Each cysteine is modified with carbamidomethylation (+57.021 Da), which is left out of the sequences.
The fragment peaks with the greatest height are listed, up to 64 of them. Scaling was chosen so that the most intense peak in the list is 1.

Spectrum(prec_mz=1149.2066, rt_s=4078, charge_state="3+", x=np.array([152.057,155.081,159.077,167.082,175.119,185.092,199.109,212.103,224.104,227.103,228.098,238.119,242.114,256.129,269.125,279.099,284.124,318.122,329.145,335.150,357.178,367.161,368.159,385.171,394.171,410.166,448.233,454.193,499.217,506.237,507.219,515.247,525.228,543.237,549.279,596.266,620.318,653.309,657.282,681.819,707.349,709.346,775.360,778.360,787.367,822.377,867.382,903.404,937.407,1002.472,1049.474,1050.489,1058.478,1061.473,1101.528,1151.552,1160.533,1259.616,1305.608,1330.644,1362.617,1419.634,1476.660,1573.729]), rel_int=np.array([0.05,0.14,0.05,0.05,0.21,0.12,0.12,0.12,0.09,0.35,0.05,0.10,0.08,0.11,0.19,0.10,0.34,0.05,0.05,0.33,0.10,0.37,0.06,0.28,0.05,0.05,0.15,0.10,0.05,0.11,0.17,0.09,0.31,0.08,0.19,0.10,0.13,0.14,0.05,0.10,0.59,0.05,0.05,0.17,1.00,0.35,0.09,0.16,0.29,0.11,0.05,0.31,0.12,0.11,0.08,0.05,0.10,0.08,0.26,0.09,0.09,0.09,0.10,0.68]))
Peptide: ASPSGSTSSGLEVVAPEGTSAPGGGPGTLDDSATICR
P(correct): 0.99
Bonds covered: 19 of 36 | Observed mass: 3444.598 Da
Explained peaks:
- y(16)²⁺, 787.367
- y(16), 1573.729
- y(6), 707.349
- y(7), 822.377
- internal-PE, 227.103
- internal-PEG, 284.124
- y(2), 335.150
- y(9), 1050.489
- y(8), 937.407
- internal-PEGT, 385.171
- y(12), 1305.608
- y(1), 175.119
- internal-PGGG, 269.125
- y(4), 549.279
- y(16)-H2O²⁺, 778.360
- y(3), 448.233
- y(12)²⁺, 653.309
- internal-PG, 155.081
- y(5), 620.318
- y(22)²⁺, 1058.478
- internal-PE-CO, 199.109
- internal-SP, 185.092
- internal-PGG, 212.103
- b(12), 1061.473
- b(3), 256.129
- y(15), 1476.660
- internal-TSAP, 357.178
- b(3)-H2O, 238.119
- b(13), 1160.533
- y(13)²⁺, 681.819
- y(11)-NH3²⁺, 596.266
- y(13), 1362.617
- b(15), 1330.644
- internal-PSG-H2O, 224.104
- internal-PSG, 242.114
- b(14), 1259.616
- internal-PEGTSA, 543.237
- y(2)-NH3, 318.122
- internal-SP-H2O, 167.082
- internal-SPSG, 329.145
- b(8)-H2O, 657.282
- b(2), 159.077
- y(22)-H2O²⁺, 1049.474

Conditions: Origin (species): Homo sapiens. Sample conditions: material: primary macrophages; treatment: uninfected; time: 6 h; extract: phosphopeptide enrichment (iron affinity); method: Q Exactive positive DDA top10 HCD, 110 min gradient. Fragmentation mode: HCD.